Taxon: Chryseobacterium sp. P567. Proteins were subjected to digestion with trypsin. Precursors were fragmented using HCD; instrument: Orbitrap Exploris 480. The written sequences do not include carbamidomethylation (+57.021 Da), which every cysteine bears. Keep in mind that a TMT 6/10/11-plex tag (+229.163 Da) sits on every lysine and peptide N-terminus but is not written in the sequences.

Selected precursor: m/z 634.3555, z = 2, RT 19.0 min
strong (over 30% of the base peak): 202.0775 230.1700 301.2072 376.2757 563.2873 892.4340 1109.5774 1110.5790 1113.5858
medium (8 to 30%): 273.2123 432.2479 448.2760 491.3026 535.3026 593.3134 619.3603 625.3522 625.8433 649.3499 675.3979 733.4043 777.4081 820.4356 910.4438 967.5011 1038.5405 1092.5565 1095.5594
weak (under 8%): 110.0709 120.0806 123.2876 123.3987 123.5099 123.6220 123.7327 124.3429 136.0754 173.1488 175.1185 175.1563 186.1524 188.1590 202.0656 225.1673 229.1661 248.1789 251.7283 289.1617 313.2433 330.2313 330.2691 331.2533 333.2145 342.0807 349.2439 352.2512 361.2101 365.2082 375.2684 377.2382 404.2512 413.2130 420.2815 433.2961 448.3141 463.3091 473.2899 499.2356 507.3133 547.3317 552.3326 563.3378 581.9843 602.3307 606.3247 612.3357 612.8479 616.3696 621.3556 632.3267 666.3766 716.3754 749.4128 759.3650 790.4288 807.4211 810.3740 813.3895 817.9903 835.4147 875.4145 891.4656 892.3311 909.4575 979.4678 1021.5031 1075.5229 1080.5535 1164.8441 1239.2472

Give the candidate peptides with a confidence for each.
AFSNQDK - very strong, 99%

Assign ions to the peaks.
230.1700: intact tag | 376.2757: y1 | 892.4340: b6 | 301.2072: b1 | 625.8433: precursor-17^2 | 967.5011: y6 | 448.2760: b2 | 273.2123: a1 | 820.4356: y5 | 491.3026: y2 | 535.3026: b3 | 649.3499: b4 | 733.4043: y4 | 625.3522: precursor-18^2 | 619.3603: y3 | 777.4081: b5 | 420.2815: a2 | 507.3133: a3 | 602.3307: y3-17 | 749.4128: a5 | 875.4145: b6-17 | 473.2899: y2-18 | 621.3556: a4 | 716.3754: y4-17 | 120.0806: immonium F | 632.3267: b4-17

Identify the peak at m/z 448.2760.
Identity of m/z 448.2760: b2 - the first 2 residues (AF), charge 1+.

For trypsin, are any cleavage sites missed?
No missed sites.

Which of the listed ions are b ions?
b1, b2, b3, b4, b5 and b6.

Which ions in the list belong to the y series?
y1, y2, y3, y4, y5 and y6.